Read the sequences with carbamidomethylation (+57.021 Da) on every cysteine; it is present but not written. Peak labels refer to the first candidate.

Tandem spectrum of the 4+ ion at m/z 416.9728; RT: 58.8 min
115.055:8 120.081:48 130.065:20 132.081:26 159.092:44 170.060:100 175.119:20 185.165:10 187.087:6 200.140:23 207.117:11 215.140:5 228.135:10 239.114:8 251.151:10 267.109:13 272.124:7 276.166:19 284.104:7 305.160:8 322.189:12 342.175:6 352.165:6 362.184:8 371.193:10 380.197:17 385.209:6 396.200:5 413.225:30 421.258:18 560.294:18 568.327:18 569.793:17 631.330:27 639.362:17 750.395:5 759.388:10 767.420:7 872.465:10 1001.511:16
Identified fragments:
  175.12 y_1
  276.17 y_2
  413.23 y_3
  207.12 y_3++
  560.29 y_4
  631.33 y_5
  759.39 y_6
  380.20 y_6++
  872.47 y_7
  1001.51 y_8
  569.79 y_9++
  371.19 y_6-H2O++
  284.10 b_2-NH3
  396.20 b_3-H2O
  200.14 internal-NL-CO
  228.14 internal-NL
  239.11 internal-HT
  251.15 internal-IH
  267.11 internal-HE
  120.08 immonium F
  159.09 immonium W
Interpretation: WNLIHELQAFHTR
Confidence in the match: 99%
Could also be: nothing close
Modifications: none
Elemental formula: C77H113N23O19
Theoretical neutral mass: 1663.8583 Da
Error: +2.3 ppm
Matched intensity: 56%
Cleavages seen: 9 of 12
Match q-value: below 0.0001

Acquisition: Enzyme used for proteolysis: trypsin. Note that fragmentation was by HCD.